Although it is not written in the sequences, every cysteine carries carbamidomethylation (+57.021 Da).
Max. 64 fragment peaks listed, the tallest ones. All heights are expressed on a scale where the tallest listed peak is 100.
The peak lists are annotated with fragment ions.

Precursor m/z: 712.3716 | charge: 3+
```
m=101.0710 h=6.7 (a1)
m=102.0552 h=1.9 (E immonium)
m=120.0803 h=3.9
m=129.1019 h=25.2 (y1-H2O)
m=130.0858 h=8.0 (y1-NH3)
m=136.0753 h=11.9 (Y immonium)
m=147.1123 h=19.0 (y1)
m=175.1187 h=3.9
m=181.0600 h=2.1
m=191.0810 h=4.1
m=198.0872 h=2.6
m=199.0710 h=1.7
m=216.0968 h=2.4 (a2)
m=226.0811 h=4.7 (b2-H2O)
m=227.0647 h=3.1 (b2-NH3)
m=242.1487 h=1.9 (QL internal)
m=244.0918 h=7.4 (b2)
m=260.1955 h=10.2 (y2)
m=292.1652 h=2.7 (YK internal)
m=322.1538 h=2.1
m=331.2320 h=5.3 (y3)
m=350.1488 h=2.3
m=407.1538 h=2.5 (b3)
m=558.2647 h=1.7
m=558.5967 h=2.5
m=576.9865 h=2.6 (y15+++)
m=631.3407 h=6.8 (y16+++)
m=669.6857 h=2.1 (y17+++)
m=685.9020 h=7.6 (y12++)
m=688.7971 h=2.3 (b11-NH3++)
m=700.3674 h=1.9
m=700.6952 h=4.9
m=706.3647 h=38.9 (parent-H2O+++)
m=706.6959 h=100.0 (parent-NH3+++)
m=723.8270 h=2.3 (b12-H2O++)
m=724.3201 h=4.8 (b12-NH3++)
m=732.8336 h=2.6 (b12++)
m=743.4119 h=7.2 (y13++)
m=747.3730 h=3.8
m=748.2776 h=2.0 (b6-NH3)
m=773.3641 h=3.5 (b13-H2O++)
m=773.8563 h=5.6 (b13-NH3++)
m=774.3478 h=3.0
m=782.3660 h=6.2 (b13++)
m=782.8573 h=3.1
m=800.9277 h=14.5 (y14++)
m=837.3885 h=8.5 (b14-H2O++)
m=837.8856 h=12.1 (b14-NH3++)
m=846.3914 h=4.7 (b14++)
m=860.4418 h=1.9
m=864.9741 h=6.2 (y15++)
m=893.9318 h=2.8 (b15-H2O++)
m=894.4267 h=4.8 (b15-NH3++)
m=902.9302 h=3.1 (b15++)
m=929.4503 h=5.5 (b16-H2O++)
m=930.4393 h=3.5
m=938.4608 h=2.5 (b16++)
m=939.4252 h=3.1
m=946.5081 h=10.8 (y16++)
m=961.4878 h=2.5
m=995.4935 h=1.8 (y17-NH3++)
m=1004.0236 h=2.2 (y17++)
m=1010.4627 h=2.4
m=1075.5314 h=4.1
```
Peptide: QDYKDDITREEAVQLALK
Estimated confidence: 99%
Modified residues: none | Precursor error: +1.1 ppm | Bond coverage: 12 of 17 | Organism: Marchantia polymorpha

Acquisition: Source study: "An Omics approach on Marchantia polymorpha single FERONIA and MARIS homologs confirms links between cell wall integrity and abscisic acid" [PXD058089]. The sample was sourced from Marchantia polymorpha. Experimental condition: run type: fraction series; material: thallus with rhizoids; pooled conditions: Tak-1, Tak-2, Mpfer-1, Mpmri-1; extract: strong cation exchange fractionation; fraction: SCX fraction 8. Protease for the digest: trypsin. MS2 spectra: HCD, acquired on Q Exactive Plus.